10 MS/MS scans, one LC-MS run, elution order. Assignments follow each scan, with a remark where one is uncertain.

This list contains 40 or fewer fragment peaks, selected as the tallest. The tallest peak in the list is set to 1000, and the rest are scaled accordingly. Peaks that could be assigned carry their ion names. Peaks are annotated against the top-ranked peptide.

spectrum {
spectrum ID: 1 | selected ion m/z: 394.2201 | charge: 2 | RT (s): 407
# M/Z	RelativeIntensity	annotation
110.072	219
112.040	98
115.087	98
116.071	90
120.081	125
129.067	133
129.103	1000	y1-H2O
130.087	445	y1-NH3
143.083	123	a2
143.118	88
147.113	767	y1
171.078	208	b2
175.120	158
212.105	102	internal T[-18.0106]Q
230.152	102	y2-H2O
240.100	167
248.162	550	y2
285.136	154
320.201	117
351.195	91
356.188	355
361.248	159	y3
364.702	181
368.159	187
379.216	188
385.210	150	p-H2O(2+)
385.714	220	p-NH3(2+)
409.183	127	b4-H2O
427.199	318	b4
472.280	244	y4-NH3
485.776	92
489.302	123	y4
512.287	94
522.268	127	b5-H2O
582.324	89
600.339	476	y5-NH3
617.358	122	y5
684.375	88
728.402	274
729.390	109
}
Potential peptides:
1. ST[-18.0106]QQITK [uncertain, 50%]
2. S[-18.0106]TQQITK [uncertain, 40%]

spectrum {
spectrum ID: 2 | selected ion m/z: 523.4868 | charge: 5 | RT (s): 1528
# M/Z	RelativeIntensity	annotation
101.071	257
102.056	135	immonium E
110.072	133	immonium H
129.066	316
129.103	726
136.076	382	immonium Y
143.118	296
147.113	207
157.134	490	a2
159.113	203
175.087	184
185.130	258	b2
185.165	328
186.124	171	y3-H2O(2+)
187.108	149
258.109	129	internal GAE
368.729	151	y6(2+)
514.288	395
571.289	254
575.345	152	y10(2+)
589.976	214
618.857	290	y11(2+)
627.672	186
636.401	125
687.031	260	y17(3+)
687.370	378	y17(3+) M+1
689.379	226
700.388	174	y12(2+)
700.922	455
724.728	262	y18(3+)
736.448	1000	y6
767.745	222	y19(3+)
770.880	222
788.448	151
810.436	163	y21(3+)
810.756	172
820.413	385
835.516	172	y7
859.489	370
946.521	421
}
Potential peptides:
1. LAGAEIARTEW[+15.9949]YSEGKVPLHTLR [outside chance, 35%]

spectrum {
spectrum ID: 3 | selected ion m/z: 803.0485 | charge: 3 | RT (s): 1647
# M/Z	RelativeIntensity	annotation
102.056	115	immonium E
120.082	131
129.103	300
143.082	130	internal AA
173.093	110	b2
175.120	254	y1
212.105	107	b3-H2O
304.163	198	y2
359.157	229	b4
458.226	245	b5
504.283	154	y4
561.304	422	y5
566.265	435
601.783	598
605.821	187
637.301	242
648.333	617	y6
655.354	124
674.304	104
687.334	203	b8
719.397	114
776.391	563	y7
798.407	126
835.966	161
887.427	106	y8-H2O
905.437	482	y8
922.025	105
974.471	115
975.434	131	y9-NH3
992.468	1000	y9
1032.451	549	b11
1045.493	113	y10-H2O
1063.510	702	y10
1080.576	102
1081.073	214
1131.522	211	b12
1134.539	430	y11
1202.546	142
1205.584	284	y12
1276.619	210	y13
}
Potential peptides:
1. ATGEVSAASQ[+0.9840]EVAAAASEQSGTVER [probable, 95%]
Precursor mass error: +3.7 ppm
Explained intensity: 70%
Cleavages seen: 17 of 24
From protein: Methyl-accepting chemotaxis protein (SAMN02745219_00141, A0A1M6AH07)

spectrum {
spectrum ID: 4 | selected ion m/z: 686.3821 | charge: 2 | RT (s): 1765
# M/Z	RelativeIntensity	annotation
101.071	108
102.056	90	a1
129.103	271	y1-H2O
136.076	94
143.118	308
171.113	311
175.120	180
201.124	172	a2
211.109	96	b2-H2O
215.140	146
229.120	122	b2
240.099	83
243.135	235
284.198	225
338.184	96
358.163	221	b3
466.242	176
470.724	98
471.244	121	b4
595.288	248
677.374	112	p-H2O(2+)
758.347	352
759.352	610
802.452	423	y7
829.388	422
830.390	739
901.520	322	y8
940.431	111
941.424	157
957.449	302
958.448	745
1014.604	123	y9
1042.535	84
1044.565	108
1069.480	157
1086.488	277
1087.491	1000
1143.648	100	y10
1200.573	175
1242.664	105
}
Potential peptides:
1. EVEIVGLMEKPK [favoured, 80%]

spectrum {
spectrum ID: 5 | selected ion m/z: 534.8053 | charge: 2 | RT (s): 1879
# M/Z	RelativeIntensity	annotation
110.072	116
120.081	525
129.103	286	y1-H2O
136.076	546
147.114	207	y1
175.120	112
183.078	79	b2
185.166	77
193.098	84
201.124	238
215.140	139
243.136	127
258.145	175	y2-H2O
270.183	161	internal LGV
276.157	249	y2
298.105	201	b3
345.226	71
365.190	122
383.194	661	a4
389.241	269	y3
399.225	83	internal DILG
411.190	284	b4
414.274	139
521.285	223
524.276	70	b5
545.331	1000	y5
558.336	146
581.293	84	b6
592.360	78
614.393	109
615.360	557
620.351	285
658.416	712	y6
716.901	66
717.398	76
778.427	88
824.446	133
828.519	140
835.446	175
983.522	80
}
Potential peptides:
1. [-18.0106]-EADILGVIEK [favoured, 75%]

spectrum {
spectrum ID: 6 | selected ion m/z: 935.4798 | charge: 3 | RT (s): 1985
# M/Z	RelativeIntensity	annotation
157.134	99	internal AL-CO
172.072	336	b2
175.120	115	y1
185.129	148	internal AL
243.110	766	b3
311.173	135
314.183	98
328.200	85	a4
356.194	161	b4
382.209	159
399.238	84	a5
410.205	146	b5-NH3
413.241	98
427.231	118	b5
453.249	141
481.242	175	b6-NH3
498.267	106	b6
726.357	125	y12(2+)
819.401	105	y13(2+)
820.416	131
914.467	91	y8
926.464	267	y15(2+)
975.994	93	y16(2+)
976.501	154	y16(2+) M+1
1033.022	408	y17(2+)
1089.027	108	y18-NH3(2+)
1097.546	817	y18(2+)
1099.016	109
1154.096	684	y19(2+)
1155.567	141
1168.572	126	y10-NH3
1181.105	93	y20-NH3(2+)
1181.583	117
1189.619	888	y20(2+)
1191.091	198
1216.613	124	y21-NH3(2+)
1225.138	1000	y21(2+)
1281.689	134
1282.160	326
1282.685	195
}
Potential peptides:
1. GNALAALENVTLWHERDISHSSVER [favoured, 75%]

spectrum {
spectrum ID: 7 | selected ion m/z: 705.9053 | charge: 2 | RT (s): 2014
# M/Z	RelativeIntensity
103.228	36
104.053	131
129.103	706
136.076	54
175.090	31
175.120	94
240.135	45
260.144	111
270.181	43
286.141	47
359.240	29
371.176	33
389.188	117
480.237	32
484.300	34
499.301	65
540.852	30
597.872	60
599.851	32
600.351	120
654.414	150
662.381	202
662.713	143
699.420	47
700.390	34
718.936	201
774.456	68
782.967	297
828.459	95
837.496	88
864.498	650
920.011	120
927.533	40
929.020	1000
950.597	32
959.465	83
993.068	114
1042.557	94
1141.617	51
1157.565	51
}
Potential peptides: unknown

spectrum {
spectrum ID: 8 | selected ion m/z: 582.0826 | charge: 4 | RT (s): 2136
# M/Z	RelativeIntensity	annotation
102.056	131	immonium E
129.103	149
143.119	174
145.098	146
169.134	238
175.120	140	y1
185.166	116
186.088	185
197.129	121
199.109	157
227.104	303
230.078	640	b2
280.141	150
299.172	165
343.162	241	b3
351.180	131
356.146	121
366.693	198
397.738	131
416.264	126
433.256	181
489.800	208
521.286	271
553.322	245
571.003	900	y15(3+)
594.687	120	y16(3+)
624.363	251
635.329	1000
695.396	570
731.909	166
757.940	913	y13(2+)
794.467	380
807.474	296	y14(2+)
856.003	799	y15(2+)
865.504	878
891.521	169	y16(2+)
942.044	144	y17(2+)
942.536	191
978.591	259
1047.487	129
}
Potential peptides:
1. DNLVTAPVGTTLEQAKEILRR picked at isotope +1 [probable, 90%]
Explained intensity: 38%
Cleavages seen: 8 of 20
From protein: Inosine-5'-monophosphate dehydrogenase (guaB, A0A1M6CIL3)

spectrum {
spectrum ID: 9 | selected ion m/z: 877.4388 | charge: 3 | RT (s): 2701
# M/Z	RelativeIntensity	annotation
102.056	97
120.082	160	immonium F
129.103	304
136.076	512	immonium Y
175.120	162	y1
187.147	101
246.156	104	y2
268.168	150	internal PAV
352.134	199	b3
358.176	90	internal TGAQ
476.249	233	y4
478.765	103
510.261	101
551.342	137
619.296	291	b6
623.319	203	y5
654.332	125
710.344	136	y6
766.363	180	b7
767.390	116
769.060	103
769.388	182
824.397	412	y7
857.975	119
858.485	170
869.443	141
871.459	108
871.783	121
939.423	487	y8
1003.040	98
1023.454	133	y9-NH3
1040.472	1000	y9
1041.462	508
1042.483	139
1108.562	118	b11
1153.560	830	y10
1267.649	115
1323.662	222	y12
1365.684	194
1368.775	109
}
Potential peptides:
1. MGYPAVFLTGAQAGIITDNSFSE[+14.0157]AR [probable, 85%]
Precursor mass error: +3.8 ppm
Explained intensity: 64%
Cleavages seen: 14 of 24
From protein: Aspartokinase (SAMN02745219_00325, A0A1M6B6H7)

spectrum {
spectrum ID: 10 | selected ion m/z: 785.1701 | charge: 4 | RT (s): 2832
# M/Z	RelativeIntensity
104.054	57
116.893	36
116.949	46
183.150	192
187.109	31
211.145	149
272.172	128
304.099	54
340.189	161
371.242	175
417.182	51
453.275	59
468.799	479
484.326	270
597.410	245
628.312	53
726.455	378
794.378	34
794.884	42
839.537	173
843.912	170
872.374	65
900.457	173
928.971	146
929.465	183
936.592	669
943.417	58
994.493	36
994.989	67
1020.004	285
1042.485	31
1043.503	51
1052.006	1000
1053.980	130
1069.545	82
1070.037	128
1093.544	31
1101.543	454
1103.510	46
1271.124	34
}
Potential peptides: unknown

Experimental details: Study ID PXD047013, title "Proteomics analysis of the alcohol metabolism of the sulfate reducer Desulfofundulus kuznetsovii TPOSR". The sample was obtained from Desulfofundulus sp. TPOSR. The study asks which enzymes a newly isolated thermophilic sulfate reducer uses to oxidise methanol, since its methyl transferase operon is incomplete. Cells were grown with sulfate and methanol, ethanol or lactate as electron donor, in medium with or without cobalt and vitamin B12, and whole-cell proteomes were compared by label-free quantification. Conditions of this sample: strain: TPOSR (DSM 110707); genome: GCF_011393055.1; material: cells; treatment: lactate (20 mM) as electron donor; time: mid-exponential phase. Enzymatic digestion was performed using trypsin. Spectra were recorded on Orbitrap Exploris 480 using HCD fragmentation.